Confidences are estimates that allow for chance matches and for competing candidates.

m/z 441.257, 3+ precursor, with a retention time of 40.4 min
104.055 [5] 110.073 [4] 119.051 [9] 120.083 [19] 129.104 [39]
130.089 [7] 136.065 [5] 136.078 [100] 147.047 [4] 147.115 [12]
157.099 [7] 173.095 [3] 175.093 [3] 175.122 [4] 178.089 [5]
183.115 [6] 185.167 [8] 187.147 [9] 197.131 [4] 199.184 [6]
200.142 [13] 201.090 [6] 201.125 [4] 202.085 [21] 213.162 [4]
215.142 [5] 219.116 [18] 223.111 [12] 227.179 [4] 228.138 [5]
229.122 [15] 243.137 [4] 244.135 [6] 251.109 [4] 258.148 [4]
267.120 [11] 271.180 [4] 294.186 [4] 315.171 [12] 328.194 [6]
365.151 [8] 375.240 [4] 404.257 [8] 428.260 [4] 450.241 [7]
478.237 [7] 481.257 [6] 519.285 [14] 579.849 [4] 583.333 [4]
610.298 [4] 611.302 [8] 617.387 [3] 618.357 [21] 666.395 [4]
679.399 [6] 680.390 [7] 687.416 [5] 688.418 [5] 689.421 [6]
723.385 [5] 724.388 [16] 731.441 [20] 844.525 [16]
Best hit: YSNILLVDKEK (prob. 0.99)
Mods: none; Formula: C60H100N14O19; From protein: Rqc2 homolog RqcH (fbnA, A0A1D2KVW8); Residues: 126-136; Protein's organism: Brochothrix thermosphacta; Measured neutral mass: 1320.749 Da; Stretches of unproven order: K9-E10
Peak labels:
- 147.115: y1+
- 404.257: y3+
- 519.285: y4+
- 618.357: y5+
- 731.441: y6+
- 844.525: y7+
- 579.849: y10++
- 251.109: b2+
- 365.151: b3+
- 478.237: b4+
- 129.104: y1-H2O+
- 130.089: y1-NH3+
- 258.148: y2-H2O+
- 223.111: a2+
- 450.241: a4+
- 315.171: int SNI
- 328.194: int LVD
- 428.260: int SNIL
- 136.078: Y immonium

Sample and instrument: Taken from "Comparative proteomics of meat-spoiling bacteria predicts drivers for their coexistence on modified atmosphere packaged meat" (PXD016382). Sample details: material: bacterial cells; medium: meat simulation medium; time: exponential growth phase. Proteins were digested with trypsin. Data were collected with HCD fragmentation on Q Exactive HF-X.